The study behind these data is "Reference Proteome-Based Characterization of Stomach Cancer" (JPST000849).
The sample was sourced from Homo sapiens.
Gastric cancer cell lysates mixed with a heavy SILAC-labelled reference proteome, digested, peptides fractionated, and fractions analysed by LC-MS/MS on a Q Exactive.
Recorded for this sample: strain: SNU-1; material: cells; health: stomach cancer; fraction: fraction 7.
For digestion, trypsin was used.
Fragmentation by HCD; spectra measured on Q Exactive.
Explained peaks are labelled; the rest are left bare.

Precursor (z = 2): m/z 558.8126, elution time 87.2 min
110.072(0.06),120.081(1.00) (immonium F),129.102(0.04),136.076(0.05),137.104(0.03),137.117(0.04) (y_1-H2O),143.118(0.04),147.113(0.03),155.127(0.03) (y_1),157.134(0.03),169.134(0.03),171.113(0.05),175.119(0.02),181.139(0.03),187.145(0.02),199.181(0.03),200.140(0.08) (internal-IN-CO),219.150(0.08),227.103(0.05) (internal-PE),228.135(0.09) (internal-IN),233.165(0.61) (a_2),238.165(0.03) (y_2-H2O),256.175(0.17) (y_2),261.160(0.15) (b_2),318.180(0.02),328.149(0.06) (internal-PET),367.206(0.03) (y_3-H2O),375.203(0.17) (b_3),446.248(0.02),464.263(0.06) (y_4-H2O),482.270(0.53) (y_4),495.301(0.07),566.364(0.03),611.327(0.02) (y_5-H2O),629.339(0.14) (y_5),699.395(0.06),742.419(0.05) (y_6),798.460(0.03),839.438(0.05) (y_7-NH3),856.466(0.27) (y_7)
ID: FINLFPETK[Label:13C(6)15N(2)], probability 0.99
Elemental formula: C48[13C]6H81N9[15N]2O14
Calculated monoisotopic mass: 1115.6106 Da
Intensity explained: 83%
Backbone bonds with an ion: 6 of 8
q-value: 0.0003